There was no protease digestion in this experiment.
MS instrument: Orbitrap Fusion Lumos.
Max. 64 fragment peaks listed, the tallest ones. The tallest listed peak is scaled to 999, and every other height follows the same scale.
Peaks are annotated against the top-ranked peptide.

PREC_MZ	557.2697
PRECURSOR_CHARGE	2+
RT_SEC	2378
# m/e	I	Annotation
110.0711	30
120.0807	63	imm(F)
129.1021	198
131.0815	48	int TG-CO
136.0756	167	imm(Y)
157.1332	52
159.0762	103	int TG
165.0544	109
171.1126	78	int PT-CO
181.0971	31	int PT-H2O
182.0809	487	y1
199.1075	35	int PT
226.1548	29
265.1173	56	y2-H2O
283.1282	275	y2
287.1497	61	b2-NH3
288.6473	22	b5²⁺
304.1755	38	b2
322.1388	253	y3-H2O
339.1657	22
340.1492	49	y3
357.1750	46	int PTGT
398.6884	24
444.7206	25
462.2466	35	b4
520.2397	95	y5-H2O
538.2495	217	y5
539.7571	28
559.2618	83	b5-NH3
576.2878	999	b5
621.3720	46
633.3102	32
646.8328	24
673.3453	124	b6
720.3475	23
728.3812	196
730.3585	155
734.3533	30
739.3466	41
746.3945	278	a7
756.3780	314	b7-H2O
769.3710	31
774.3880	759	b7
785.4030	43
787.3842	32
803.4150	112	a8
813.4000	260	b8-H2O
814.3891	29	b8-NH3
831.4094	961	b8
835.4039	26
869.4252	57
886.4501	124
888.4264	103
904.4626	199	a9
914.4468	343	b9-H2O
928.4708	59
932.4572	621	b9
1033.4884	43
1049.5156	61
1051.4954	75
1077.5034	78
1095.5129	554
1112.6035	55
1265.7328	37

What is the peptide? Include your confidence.
FRTGNPTGTY [almost certain, 99%]

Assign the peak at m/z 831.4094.
The peak at m/z 831.4094 comes from b8, that is, the first 8 residues (FRTGNPTG), charge 1+.

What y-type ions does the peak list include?
y1, y2, y3 and y5.

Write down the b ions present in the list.
b2, b4, b5, b6, b7, b8 and b9.

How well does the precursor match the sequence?
The calculated m/z is 557.2698, so the error is -0.2 ppm.